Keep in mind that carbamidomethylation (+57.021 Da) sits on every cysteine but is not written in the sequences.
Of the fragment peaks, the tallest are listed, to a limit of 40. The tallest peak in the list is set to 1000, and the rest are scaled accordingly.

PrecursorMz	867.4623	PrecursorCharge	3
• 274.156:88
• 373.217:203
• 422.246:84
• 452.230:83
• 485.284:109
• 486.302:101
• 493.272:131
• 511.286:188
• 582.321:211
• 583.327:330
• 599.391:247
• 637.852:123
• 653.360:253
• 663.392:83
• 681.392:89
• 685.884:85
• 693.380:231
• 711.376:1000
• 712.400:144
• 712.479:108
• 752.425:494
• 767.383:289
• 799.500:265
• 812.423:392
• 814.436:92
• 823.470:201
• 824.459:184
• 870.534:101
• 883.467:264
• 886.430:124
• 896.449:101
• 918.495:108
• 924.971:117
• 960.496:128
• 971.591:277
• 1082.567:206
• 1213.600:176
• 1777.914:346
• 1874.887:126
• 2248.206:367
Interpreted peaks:
* 485.284 = y5
* 711.376 = y7 +PE
* 812.423 = y8 +T
* 883.467 = y9 +A
* 1082.567 = y11 +AQ
* 1213.600 = y12 +M
* 1777.914 = y17
* 924.971 = y18++ +A
* 960.496 = y19++ +A
* 511.286 = b6
* 582.321 = b7 +A
* 681.392 = b8 +V
* 752.425 = b9 +A
* 823.470 = b10 +A
* 693.380 = y7-H2O
* 422.246 = b5-H2O
* 493.272 = b6-H2O
* 663.392 = b8-H2O
* 452.230 = int. PPAW
Proposed peptide: VAPATAAVAAPPAWIMAQATPEPAAAR, 0.90
Modified residues: none | Calculated mass: 2599.3581 Da | Error: +2.7 ppm | Cleavages seen: 11 of 26 | Protein: DNA 3'-5' helicase (addA, A0A0H3CCR6) | Order taken from the database: V1-A6, P11-I15, A17-Q18, P21-E22, P23-R27

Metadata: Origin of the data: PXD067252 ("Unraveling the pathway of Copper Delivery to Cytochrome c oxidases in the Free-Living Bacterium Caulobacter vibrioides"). Sample species: Caulobacter vibrioides NA1000. Recorded for this sample: strain: NA1000; material: whole cells. Digested with trypsin. The mass spectrometer was timsTOF Pro.